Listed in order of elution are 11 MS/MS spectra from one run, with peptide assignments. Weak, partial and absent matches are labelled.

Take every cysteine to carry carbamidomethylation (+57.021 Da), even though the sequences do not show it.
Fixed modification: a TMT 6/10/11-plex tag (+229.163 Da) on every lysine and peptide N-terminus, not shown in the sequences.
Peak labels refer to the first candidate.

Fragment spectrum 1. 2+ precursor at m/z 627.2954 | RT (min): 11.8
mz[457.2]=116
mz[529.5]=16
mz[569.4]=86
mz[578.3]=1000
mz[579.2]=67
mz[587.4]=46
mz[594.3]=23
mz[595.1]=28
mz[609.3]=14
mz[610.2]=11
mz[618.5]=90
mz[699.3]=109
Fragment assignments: y4 457.2, b6-H3PO4 699.3, precursor-H3PO4²⁺ 578.3, precursor-H2O²⁺ 618.5
Putative peptide: GTGNAS[+79.9663]PNAR (0.55); alternatively GT[+79.9663]GNASPNAR (0.05)
Positional isomers that this scan does not fully resolve.
Observed mass: 1252.576 Da

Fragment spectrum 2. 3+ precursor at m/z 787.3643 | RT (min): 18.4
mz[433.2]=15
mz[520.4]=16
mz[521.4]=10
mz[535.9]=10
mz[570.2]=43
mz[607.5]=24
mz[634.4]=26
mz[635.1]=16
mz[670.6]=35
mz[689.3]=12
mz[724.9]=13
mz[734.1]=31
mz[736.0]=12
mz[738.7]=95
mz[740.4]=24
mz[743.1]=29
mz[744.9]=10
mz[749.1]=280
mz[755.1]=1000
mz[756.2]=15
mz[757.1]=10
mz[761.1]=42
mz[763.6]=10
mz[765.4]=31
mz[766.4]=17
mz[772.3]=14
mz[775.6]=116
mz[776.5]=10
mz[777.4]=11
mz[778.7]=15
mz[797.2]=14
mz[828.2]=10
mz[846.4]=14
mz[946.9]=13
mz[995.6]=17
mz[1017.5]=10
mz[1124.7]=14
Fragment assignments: y4 607.5, y6 765.4, b4 670.6, b10²⁺ 734.1, y12-H3PO4²⁺ 740.4, b8-H3PO4²⁺ 570.2, b9-H3PO4²⁺ 634.4, b11-H3PO4²⁺ 749.1, precursor-H3PO4³⁺ 755.1, y6 M+1 766.4
Putative peptide: SSHENRES[+79.9663]ETEGTSSGK (0.65); alternatively SS[+79.9663]HENRESETEGTSSGK (0.15); alternatively S[+79.9663]SHENRESETEGTSSGK (0.15)
Positional isomers that this scan does not fully resolve.
Observed mass: 2359.071 Da

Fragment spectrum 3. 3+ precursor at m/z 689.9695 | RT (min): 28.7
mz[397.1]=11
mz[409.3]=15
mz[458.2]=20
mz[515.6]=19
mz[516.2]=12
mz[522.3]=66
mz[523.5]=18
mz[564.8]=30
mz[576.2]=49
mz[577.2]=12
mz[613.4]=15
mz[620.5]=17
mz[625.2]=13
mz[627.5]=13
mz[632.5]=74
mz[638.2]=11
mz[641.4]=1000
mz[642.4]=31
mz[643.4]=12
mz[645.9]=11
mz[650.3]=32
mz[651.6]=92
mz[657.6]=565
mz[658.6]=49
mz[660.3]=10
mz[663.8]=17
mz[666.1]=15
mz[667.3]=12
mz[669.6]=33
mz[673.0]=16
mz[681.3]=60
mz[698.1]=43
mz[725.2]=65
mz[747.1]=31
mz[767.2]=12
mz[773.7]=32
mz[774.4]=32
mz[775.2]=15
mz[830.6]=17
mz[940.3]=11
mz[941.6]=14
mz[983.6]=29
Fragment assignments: y4 522.3, y13²⁺ 747.1, b4 576.2, b9²⁺ 564.8, b13²⁺ 773.7, y12-H3PO4²⁺ 669.6, y13-H3PO4²⁺ 698.1, b8-H3PO4²⁺ 458.2, b13-H3PO4²⁺ 725.2, precursor-H3PO4³⁺ 657.6, y4 M+1 523.5, b4 M+1 577.2
Putative peptide: GSSDGRGS[+79.9663]DSESDLPHR (0.90)
Precursor error: +0.4 ppm
Observed mass: 2066.887 Da

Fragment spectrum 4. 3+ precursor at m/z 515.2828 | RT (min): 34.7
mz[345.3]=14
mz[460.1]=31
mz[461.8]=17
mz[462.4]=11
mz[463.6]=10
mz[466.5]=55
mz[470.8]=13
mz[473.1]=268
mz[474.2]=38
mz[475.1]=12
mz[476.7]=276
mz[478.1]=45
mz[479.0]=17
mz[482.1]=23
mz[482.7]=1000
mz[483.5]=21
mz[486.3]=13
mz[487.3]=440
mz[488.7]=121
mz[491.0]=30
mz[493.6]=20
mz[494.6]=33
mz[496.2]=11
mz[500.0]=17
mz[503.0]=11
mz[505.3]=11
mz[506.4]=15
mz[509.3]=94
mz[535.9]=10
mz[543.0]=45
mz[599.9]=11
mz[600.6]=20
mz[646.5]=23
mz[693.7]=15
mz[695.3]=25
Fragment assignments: y2 473.1, y5²⁺ 543.0, b2 460.1, y5-H3PO4²⁺ 493.6, b5-H3PO4²⁺ 487.3, precursor-H3PO4³⁺ 482.7, precursor-H2O³⁺ 509.3, y2 M+1 474.2
Putative peptide: DDKSS[+79.9663]PK (0.80); alternatively DDKS[+79.9663]SPK (0.05)
Positional isomers that this scan does not fully resolve.
Observed mass: 1542.827 Da

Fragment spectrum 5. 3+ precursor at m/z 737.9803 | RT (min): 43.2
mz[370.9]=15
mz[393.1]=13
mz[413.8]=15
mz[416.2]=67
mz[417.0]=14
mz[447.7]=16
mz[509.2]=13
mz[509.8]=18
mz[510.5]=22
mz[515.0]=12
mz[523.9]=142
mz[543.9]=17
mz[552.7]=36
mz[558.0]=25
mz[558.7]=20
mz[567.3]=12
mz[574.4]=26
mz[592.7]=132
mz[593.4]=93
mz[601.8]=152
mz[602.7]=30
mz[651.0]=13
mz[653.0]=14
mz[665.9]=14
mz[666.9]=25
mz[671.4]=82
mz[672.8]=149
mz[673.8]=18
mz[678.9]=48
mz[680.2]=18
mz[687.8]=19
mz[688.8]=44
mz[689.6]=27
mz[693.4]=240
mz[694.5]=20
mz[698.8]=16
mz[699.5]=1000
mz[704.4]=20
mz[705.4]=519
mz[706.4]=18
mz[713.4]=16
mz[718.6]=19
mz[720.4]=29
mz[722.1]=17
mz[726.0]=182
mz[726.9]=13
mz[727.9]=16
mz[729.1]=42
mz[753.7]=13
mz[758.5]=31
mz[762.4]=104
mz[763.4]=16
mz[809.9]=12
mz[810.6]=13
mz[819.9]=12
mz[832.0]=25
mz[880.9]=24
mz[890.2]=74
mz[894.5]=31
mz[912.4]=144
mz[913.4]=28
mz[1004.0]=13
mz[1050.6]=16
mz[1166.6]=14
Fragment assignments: y4 416.2, y6 574.4, y7 671.4, y8 758.5, y10 912.4, b7²⁺ 523.9, b10²⁺ 699.5, y10-H2O 894.5, b9-H3PO4²⁺ 601.8, b11-H3PO4²⁺ 678.9, b12-H2O²⁺ 762.4, precursor-H3PO4³⁺ 705.4, y4 M+1 417.0, y10 M+1 913.4
Putative peptide: S[+79.9663]GERSGYSS[+79.9663]PGSPGTPGSR (0.40); alternatively SGERS[+79.9663]GYSS[+79.9663]PGSPGTPGSR (0.40); alternatively SGERSGY[+79.9663]SS[+79.9663]PGSPGTPGSR (0.10)
Positional isomers that this scan does not fully resolve.
Observed mass: 2210.919 Da

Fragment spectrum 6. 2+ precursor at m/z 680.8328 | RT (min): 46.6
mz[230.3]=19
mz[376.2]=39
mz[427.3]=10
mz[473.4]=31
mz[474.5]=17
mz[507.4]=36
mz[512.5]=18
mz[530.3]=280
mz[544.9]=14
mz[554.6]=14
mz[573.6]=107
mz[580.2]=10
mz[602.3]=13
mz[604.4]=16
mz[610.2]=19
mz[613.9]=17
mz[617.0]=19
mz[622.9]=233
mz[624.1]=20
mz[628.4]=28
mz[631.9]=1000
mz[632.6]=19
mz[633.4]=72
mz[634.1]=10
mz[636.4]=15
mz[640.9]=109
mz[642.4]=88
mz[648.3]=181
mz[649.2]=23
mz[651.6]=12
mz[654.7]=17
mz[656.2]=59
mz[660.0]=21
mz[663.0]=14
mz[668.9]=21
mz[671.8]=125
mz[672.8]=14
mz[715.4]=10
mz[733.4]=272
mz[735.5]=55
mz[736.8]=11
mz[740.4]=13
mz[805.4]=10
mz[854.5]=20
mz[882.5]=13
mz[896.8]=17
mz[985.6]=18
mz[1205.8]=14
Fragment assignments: y1 376.2, y2 507.4, y4 733.4, b4 628.4, b4-H3PO4 530.3, precursor-H3PO4²⁺ 631.9, precursor-H2O²⁺ 671.8
Putative peptide: SGSS[+79.9663]PEMK (0.80); alternatively SGS[+79.9663]SPEMK (0.10); alternatively S[+79.9663]GSSPEMK (0.10)
Positional isomers that this scan does not fully resolve.
Observed mass: 1359.651 Da

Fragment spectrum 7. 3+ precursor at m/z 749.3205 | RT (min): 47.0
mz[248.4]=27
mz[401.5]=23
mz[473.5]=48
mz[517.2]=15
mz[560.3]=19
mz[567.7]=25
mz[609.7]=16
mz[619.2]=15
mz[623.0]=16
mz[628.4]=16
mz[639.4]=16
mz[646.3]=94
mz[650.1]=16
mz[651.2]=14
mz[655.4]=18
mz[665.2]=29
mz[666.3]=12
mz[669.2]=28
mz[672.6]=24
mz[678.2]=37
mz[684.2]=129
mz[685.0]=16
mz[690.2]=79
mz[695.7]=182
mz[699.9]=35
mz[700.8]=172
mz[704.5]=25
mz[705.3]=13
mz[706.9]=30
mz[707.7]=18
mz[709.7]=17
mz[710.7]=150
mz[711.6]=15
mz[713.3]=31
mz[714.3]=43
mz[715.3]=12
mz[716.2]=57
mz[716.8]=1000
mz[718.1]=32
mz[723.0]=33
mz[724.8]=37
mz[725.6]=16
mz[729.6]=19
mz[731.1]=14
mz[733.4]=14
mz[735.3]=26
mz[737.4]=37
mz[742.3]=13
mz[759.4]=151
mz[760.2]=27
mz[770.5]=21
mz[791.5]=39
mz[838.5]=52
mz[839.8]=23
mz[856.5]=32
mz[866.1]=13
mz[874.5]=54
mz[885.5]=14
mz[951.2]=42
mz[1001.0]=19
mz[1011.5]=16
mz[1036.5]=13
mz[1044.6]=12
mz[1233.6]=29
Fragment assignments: y5 665.2, y13²⁺ 695.7, b5 690.2, b15²⁺ 839.8, y7-H3PO4 735.3, y13-H3PO4²⁺ 646.3, b6-H3PO4 759.4, b7-H3PO4 856.5, b13-H3PO4²⁺ 706.9, b16-H3PO4²⁺ 874.5, precursor-H3PO4³⁺ 716.8, y5 M+1 666.3
Putative peptide: GSNSDS[+79.9663]PPGHPAPAPS[+79.9663]PER (0.85); alternatively GS[+79.9663]NSDSPPGHPAPAPS[+79.9663]PER (0.10); alternatively GSNS[+79.9663]DSPPGHPAPAPS[+79.9663]PER (0.05)
Positional isomers that this scan does not fully resolve.
Precursor error: -0.4 ppm
Observed mass: 2244.940 Da

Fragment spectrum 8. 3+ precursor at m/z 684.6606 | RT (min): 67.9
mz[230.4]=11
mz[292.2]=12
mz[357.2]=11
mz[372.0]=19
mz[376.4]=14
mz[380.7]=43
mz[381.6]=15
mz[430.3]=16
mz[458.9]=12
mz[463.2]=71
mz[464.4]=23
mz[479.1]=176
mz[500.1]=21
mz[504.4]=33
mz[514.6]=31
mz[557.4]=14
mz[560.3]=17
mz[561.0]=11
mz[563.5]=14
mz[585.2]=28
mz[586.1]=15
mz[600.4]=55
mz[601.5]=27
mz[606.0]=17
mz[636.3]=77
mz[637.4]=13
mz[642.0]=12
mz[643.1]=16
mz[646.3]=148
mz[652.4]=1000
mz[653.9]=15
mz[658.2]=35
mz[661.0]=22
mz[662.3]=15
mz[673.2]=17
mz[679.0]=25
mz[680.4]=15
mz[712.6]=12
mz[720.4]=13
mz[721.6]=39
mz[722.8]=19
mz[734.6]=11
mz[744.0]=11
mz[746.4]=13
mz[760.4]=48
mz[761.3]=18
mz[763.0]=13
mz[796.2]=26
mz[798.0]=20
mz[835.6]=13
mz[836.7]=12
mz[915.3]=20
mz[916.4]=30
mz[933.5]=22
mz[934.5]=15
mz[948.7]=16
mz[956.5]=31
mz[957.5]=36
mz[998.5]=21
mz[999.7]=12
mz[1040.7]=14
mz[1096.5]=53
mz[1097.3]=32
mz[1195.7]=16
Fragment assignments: y2 463.2, y3 600.4, y4 760.4, y4²⁺ 380.7, y6 956.5, y6²⁺ 479.1, b6 933.5, b7 1096.5, b9²⁺ 646.3, b4-H3PO4 585.2, b6-NH3 916.4, b7-H3PO4 998.5, b7-H3PO4²⁺ 500.1, precursor-H3PO4³⁺ 652.4, y2 M+1 464.4, y3 M+1 601.5, y4 M+1 761.3, b6 M+1 934.5, b7 M+1 1097.3
Putative peptide: SQS[+79.9663]ASYYPVCHSK (0.45); alternatively S[+79.9663]QSASYYPVCHSK (0.40); alternatively SQSAS[+79.9663]YYPVCHSK (0.10)
Positional isomers that this scan does not fully resolve.
Observed mass: 2050.960 Da

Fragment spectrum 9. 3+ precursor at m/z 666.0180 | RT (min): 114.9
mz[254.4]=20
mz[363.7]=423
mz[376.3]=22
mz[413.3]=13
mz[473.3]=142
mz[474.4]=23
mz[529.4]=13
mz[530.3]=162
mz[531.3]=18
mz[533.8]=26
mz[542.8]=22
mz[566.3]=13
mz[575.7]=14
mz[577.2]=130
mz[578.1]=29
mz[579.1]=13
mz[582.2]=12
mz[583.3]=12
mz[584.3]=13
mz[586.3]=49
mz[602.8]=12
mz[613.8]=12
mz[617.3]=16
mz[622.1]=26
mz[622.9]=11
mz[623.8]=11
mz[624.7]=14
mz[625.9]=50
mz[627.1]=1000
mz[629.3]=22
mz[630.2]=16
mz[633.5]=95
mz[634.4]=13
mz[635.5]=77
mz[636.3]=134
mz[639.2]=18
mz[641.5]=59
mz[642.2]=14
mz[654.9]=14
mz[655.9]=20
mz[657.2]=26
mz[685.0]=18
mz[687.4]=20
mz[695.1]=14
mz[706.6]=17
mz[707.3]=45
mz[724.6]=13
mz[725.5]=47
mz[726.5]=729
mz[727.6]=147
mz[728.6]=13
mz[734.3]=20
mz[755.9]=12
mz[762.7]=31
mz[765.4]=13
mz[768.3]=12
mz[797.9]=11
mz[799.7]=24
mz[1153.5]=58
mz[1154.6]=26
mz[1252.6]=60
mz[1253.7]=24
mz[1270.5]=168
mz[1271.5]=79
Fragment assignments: y1 376.3, y2 473.3, y3 530.3, y4 629.3, y5 726.5, y5²⁺ 363.7, b8²⁺ 542.8, b9²⁺ 586.3, b10 1270.5, b10²⁺ 636.3, b13²⁺ 762.7, b5-H2O 657.2, b8-H2O²⁺ 533.8, b9-H2O 1153.5, b9-H2O²⁺ 577.2, b10-H2O 1252.6, b10-H2O²⁺ 627.1, b11-H3PO4²⁺ 635.5, precursor-H3PO4³⁺ 633.5, y2 M+1 474.4, y3 M+1 531.3, y5 M+1 727.6, b9-H2O M+1 1154.6, b10-H2O M+1 1253.7, b10 M+1 1271.5
Putative peptide: SAAESIS[+79.9663]ESVPVGPK (0.55); alternatively SAAES[+79.9663]ISESVPVGPK (0.45)
Positional isomers that this scan does not fully resolve.
Observed mass: 1995.032 Da

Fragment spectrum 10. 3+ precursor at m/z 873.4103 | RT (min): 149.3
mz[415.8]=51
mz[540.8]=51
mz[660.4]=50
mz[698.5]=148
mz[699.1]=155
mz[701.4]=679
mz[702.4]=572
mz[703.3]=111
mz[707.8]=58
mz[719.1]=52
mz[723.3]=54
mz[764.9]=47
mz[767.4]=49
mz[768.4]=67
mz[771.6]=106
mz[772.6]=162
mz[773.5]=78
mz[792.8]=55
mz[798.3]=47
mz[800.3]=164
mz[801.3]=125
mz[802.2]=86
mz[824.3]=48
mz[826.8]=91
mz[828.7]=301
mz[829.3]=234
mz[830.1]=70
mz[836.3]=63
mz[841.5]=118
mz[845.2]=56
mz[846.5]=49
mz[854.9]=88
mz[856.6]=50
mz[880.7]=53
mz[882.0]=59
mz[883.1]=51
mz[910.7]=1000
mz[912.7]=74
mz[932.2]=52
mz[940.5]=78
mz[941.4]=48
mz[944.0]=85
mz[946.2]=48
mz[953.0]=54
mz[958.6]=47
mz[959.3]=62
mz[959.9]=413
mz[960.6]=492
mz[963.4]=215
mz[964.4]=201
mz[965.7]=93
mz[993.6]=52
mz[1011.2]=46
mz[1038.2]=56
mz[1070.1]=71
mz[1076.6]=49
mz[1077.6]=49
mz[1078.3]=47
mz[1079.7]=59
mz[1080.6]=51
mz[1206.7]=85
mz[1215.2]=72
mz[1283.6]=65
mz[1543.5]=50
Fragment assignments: y6 701.4, y7 800.3, y8 963.4, y9 1076.6, b6 940.5, b12²⁺ 771.6, b13²⁺ 828.7, b15²⁺ 959.9, b11-H2O²⁺ 698.5, b6 M+1 941.4
Putative peptide: QNS[+79.9663]ATESADSIEIYVPEAQTR (0.60); alternatively QNSAT[+79.9663]ESADSIEIYVPEAQTR (0.20); alternatively QNSATES[+79.9663]ADSIEIYVPEAQTR (0.10)
Positional isomers that this scan does not fully resolve.
Observed mass: 2617.209 Da

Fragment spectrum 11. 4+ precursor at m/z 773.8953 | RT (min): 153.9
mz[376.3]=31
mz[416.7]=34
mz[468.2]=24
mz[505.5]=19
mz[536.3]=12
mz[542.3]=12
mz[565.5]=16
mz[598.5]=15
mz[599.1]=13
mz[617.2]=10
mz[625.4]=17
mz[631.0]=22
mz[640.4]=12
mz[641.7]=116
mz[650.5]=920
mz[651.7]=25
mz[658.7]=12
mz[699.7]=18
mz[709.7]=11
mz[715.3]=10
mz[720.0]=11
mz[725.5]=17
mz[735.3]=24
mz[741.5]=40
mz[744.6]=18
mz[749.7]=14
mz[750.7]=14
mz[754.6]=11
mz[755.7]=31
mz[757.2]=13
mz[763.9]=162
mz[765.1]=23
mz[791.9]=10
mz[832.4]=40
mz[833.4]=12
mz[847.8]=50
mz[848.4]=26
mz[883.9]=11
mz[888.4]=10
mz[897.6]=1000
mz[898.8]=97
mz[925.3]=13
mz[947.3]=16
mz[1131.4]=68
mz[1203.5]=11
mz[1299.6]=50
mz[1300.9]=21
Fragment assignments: y1 376.3, y5 832.4, y5²⁺ 416.7, y10 1299.6, y10²⁺ 650.5, b13²⁺ 847.8, b14²⁺ 897.6, b14-H3PO4²⁺ 848.4, b11²⁺ or b12-H3PO4²⁺ 763.9, y5 M+1 833.4
Putative peptide: LTRES[+79.9663]GTDFPIPAVPPGTDPETEK (0.40); alternatively LTRESGT[+79.9663]DFPIPAVPPGTDPETEK (0.35); alternatively LT[+79.9663]RESGTDFPIPAVPPGTDPETEK (0.15)
Positional isomers that this scan does not fully resolve.
Observed mass: 3091.552 Da

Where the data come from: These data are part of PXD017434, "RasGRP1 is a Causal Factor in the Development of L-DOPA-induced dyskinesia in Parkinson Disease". Material from Mus musculus was analysed. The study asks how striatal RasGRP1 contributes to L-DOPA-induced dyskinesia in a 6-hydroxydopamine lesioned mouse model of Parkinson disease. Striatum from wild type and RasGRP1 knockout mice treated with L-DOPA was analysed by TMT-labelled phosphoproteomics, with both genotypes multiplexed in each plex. Experimental condition: material: striatum; treatment: L-DOPA; extract: phosphopeptide enrichment (Fe-NTA). The enzyme used for digestion was trypsin. MS2 spectra: CID, acquired on Orbitrap Fusion. Fragment masses are of low resolution, good to about 0.5 m/z.